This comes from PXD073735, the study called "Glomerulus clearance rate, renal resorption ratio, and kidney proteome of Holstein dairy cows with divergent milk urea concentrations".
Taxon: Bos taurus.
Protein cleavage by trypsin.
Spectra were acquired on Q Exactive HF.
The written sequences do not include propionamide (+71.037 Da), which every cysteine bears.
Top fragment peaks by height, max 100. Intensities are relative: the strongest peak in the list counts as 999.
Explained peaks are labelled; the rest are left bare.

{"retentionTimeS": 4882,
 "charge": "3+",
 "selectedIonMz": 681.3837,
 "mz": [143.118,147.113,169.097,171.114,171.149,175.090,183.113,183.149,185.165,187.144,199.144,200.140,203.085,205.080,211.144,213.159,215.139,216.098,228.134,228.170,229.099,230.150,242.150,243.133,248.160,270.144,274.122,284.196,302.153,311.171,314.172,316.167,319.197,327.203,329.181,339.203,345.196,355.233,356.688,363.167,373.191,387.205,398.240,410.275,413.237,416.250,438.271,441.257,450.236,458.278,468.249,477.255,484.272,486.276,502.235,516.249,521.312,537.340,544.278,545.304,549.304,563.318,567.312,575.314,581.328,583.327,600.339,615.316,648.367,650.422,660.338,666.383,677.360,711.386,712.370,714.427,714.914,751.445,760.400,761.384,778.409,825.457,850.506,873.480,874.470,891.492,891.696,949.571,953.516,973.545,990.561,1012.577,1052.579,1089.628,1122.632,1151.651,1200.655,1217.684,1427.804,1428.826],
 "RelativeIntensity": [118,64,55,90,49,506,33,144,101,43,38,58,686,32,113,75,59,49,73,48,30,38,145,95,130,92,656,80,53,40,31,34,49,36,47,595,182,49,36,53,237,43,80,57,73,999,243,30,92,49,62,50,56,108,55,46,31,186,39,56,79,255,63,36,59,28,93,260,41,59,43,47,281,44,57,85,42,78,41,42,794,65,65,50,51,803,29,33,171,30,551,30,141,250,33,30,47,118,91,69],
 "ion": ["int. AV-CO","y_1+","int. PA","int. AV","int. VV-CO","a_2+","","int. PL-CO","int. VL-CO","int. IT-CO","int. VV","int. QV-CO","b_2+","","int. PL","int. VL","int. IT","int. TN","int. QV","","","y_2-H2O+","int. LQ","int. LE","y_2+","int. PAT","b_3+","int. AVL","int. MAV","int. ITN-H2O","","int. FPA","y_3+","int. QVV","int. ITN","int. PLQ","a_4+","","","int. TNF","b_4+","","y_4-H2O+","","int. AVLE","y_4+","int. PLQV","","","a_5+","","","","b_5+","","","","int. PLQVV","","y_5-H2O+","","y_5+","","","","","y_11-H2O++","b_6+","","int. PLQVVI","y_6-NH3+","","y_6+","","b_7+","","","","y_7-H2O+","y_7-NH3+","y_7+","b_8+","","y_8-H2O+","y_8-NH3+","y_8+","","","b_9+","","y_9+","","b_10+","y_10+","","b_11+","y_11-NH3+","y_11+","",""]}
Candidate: AMAVLEPLQVVITNFPATK
ID confidence: secure
Modifications: none; Chemical formula: C94H156N22O26S; Precursor error: +0.5 ppm; Explained intensity: 86%; Cleavages seen: 17 of 18; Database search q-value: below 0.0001; Source protein: Glutamine--tRNA ligase (QARS1, Q3MHH4); Residues: 568-586; Species: Bos taurus; Order not shown by the fragments: A1-M2